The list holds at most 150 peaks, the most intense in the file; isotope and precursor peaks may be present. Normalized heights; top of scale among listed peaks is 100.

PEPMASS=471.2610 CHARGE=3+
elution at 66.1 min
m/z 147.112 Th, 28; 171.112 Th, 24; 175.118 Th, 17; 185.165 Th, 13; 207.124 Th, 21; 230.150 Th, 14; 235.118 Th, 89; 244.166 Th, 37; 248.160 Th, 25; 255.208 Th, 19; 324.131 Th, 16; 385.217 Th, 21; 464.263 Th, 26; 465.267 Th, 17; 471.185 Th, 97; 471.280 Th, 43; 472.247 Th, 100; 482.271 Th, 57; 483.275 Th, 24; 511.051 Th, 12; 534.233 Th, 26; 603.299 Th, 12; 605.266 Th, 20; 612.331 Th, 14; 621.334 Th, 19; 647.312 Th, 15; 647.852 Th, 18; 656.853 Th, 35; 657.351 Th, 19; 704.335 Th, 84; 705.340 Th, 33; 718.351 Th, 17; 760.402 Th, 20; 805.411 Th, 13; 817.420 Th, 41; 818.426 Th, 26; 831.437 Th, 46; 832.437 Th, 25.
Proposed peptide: VAFRDDLLPHTK
Certainty: 99%
Other possibilities: none close
Mods: none
Formula: C64H102N18O18
Calculated monoisotopic mass: 1410.7619 Da
Intensity explained: 56%
Bonds covered: 8 of 11
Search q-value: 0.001
Source protein: Thiol:disulfide interchange protein (dsbA, Q1LS92)
Protein positions: 86-97
Cleavage: one end was not made by the enzyme
Residues whose order the peaks leave open: F3-D6
Peaks accounted for:
int(PH): 235.12
b6: 704.34
y4: 482.27
b7: 817.42
y11²⁺: 656.85
b6 isotope: 705.34
y1: 147.11
b7 isotope: 818.43
int(FRDD): 534.23
y4-H2O: 464.26
y2: 248.16
y4 isotope: 483.28
b2: 171.11
int(PH-CO): 207.12
y3: 385.22
y11²⁺ isotope: 657.35
y10²⁺: 621.33
y11-H2O²⁺: 647.85
y4-H2O isotope: 465.27
y10-H2O²⁺: 612.33
y2-H2O: 230.15

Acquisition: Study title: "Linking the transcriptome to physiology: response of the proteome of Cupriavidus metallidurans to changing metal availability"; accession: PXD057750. Material from Cupriavidus metallidurans CH34 was analysed. Recorded for this sample: medium: Tris-buffered mineral salt medium with sodium gluconate. Digestion enzyme: trypsin. MS/MS on Orbitrap Exploris 480, fragmentation by HCD.